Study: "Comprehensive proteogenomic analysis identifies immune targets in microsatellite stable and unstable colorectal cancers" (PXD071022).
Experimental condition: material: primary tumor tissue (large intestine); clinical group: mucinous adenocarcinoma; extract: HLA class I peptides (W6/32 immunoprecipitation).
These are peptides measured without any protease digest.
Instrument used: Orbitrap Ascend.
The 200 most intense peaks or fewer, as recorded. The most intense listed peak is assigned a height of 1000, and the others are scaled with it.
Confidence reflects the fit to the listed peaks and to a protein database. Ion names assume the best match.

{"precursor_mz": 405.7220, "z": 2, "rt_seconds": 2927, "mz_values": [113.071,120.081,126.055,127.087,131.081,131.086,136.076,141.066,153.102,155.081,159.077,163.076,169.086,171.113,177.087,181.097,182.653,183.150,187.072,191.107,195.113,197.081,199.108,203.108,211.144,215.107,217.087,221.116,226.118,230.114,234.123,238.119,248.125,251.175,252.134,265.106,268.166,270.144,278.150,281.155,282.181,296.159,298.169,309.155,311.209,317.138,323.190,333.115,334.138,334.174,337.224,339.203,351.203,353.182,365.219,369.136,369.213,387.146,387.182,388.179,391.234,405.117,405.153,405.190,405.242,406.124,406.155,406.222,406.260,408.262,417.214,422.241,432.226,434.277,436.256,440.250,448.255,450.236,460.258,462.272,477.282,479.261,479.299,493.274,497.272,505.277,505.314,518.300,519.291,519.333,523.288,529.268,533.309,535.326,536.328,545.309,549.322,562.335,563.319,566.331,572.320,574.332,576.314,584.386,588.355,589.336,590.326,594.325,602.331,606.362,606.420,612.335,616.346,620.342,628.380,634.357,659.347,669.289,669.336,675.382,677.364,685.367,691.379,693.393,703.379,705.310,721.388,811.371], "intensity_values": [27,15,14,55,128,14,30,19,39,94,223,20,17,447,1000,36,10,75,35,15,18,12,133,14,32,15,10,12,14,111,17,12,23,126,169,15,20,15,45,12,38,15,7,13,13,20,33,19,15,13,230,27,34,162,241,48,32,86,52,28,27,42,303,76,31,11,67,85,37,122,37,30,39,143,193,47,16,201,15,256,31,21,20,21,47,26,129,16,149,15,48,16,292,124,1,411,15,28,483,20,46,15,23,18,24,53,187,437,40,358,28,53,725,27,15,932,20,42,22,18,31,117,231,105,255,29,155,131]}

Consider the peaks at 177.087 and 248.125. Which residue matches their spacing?
Gap of 71.038 observed, consistent with residue mass 71.037 for alanine (A).

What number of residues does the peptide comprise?
Residue count: 9.

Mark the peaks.
177.09 y2 +SA | 248.13 y3 +A | 612.34 y7 | 199.11 b2 +TP | 296.16 b3 +P | 353.18 b4 +G | 450.24 b5 +P | 563.32 b6 +L | 634.36 b7 +A | 721.39 b8 +S | 159.08 y2-18 | 230.11 y3-18 | 440.25 y5-18 | 497.27 y6-18 | 594.33 y7-18 | 691.38 y8-18 | 181.10 b2-18 | 278.15 b3-18 | 432.23 b5-18 | 545.31 b6-18 | 616.35 b7-18 | 703.38 b8-18 | 171.11 a2 | 268.17 a3 | 422.24 a5 | 535.33 a6 | 606.36 a7 | 693.39 a8 | 127.09 int(PG-28) | 155.08 int(PG) | 183.15 int(PL-28) | 195.11 int(PP) | 211.14 int(PL) | 252.13 int(PPG) | 282.18 int(PLA) | 339.20 int(GPLA) | 365.22 int(PGPL) | 369.21 int(PLAS) | 436.26 int(PGPLA) | 462.27 int(PPGPL) | 523.29 int(PGPLAS) | 533.31 int(PPGPLA) | 536.33 a6 13C

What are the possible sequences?
TPPGPLASA
Match confidence: 0.99

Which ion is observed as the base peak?
m/z 177.087 is due to y2, that is, the last 2 residues (SA), charge 1+.